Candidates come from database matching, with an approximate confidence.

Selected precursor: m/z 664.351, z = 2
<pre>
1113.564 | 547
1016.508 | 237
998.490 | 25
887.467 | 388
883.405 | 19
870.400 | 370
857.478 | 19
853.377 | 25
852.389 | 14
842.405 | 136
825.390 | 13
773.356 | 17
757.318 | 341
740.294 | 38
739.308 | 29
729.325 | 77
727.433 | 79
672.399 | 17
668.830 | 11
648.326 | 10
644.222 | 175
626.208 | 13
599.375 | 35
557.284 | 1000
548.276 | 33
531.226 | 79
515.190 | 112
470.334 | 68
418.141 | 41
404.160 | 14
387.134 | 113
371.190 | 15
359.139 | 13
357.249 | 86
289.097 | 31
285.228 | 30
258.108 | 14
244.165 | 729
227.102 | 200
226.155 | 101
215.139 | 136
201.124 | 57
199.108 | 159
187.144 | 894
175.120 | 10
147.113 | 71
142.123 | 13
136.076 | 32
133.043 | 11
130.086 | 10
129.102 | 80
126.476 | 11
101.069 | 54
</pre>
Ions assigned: 147.113 -> y1, 244.165 -> y2, 357.249 -> y3, 470.334 -> y4, 599.375 -> y5, 727.433 -> y6, 887.467 -> y7, 1016.508 -> y8, 1113.564 -> y9, 557.284 -> y9²⁺, 215.139 -> b2, 729.325 -> b6, 129.102 -> y1-H2O, 130.086 -> y1-NH3, 226.155 -> y2-H2O, 998.490 -> y8-H2O, 548.276 -> y9-H2O²⁺, 187.144 -> a2, 199.108 -> PE-CO internal, 227.102 -> PE internal, 258.108 -> QE internal, 289.097 -> C(+57.02)Q internal, 371.190 -> QEL internal, 387.134 -> PEC(+57.02) internal, 418.141 -> EC(+57.02)Q internal, 515.190 -> PEC(+57.02)Q internal, 531.226 -> C(+57.02)QEL internal, 757.318 -> PEC(+57.02)QEL internal, 133.043 -> Imm-C(cam)
Rank 1: TIPEC(+57.02)QELLPK - high
Modifications: carbamidomethylation on C5
Molecular formula: C58H98N14O19S
Intensity explained: 83%
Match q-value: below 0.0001
Organism: Sordaria macrospora
Observed mass: 1326.687 Da

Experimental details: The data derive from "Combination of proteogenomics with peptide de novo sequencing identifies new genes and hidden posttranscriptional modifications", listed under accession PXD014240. The sample material stems from Sordaria macrospora. Digestion: trypsin.